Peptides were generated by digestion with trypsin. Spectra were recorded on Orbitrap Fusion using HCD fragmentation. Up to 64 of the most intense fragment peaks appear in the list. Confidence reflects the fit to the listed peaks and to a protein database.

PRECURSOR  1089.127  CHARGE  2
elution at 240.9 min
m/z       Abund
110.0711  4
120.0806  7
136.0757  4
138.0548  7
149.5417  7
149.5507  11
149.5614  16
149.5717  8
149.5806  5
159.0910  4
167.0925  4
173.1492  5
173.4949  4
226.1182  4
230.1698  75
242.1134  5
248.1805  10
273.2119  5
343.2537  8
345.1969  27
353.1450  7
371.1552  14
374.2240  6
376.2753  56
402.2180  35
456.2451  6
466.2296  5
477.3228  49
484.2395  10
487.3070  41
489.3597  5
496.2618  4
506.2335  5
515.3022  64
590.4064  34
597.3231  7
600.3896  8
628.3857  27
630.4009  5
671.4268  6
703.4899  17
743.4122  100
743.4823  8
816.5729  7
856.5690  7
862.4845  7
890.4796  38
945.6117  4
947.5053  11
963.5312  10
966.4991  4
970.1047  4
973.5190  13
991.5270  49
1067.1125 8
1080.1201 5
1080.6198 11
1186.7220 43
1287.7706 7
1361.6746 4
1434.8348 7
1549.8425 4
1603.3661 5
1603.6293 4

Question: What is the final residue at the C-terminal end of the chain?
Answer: Lysine, i.e. K.

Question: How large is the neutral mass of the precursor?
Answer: Mass (neutral) 2176.239 Da, computed as (m/z − 1.00728) × 2.

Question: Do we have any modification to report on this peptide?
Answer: Yes. Reportable: a TMT 6/10/11-plex tag on the N-terminus and a TMT 6/10/11-plex tag on K16.

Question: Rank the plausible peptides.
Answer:
* [TMT6plex]-DGIIDFTPGSELLITK[TMT6plex], probability 99%

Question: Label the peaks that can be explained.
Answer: b5 = 743.4122; tag ion = 230.1698; b3 = 515.3022; y1 = 376.2753; y2 = 477.3228; b7 = 991.5270; y9 = 1186.7220; a3 = 487.3070; b6 = 890.4796; b2 = 402.2180; y3 = 590.4064; b1 = 345.1969; b4 = 628.3857; y4 = 703.4899; internal-PGSE = 371.1552; b7-H2O = 973.5190; p-NH3^2 = 1080.6198; internal-PGSEL = 484.2395; a7 = 963.5312; a4 = 600.3896; a6 = 862.4845; y5 = 816.5729; immonium F = 120.0806; y11 = 1434.8348; internal-PGSELL = 597.3231; y10 = 1287.7706; a2 = 374.2240; p-H2O^2 = 1080.1201; internal-PGS = 242.1134; y6 = 945.6117; b11 = 1361.6746

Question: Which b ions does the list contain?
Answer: b1, b2, b3, b4, b5, b6, b7 and b11.

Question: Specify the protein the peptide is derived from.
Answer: Unconventional myosin-Ic (MYO1C, A0A8D0UZV8), residues 1032 to 1047 (not unique: other genes encoding it, 3).